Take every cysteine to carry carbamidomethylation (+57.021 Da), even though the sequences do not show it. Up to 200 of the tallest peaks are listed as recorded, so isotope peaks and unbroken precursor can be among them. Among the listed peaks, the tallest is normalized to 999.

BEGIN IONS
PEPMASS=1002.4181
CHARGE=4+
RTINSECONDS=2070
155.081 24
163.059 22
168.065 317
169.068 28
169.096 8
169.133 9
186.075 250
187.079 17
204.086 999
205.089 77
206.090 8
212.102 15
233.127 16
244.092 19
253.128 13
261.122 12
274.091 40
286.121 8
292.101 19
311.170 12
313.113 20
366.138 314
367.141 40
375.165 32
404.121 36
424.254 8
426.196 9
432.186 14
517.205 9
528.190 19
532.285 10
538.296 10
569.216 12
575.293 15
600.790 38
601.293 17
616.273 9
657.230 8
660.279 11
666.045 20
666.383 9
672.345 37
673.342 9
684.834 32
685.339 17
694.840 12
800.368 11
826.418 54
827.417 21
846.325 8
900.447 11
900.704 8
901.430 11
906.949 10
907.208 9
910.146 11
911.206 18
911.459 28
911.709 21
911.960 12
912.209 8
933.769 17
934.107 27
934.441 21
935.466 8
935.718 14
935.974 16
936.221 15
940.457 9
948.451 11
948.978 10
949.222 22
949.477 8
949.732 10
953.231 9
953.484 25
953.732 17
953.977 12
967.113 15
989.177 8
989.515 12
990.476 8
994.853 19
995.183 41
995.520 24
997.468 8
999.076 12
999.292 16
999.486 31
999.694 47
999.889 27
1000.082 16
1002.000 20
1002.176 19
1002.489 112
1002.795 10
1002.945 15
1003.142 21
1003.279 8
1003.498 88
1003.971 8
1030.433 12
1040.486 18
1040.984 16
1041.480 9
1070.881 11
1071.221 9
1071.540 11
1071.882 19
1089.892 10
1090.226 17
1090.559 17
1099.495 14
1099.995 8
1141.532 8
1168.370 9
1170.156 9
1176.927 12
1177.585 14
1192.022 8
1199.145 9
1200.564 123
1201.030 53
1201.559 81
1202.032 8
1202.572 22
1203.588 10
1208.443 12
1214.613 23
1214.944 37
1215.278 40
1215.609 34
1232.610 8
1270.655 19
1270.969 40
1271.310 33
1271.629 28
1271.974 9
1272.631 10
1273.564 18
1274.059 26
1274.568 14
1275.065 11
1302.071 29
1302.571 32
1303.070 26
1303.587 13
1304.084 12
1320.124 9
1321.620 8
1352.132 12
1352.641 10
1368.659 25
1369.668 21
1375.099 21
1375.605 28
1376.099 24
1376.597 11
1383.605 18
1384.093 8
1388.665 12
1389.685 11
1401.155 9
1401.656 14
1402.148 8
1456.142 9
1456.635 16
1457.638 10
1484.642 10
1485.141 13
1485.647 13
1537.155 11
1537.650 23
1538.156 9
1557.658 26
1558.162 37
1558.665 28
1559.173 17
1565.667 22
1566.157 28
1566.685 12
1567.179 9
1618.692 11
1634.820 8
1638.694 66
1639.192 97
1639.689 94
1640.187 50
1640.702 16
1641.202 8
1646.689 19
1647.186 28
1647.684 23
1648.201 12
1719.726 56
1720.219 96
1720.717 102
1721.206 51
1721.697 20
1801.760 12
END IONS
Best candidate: no reliable match

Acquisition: Cleavage enzyme: trypsin. Acquired with HCD fragmentation.